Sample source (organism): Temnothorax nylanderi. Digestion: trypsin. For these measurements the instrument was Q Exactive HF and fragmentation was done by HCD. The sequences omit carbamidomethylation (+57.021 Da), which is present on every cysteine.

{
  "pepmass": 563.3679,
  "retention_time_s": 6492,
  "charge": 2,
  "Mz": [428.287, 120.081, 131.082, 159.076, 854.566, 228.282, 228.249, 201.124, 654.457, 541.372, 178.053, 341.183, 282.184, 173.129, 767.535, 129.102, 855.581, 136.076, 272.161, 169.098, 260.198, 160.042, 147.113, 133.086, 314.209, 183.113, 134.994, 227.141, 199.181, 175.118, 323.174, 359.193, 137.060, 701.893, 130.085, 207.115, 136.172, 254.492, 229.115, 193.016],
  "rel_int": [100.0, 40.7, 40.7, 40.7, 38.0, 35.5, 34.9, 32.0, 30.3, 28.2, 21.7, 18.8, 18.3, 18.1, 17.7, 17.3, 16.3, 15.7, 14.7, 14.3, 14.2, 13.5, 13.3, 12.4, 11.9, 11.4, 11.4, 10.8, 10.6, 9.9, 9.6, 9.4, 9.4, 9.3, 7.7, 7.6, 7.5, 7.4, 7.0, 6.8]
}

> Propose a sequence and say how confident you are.
SALSLLLPAIK
Est. probability: 99%

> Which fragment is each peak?
129.102: y1-H2O, 130.085: y1-NH3, 131.082: a2, 147.113: y1, 159.076: b2, 169.098: internal-PA, 173.129: internal-LS-CO, 183.113: internal-LS-H2O, 201.124: internal-LS, 260.198: y2, 272.161: b3, 282.184: internal-LPA, 314.209: y3-NH3, 341.183: b4-H2O, 359.193: b4, 428.287: y4, 541.372: y5, 654.457: y6, 767.535: y7, 854.566: y8

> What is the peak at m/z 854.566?
Ion: y8. m/z: 854.566. Corresponds to the last 8 residues (SLLLPAIK), charge 1+.

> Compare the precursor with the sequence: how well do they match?
The error is +3.9 ppm, given a calculated m/z of 563.3657.

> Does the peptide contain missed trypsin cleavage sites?
The peptide contains none.

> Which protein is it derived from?
Aminopeptidase (LOC112464068, A0A6J1QWA9, Temnothorax curvispinosus), residues 622 to 632; it is shared, with other genes numbering 1.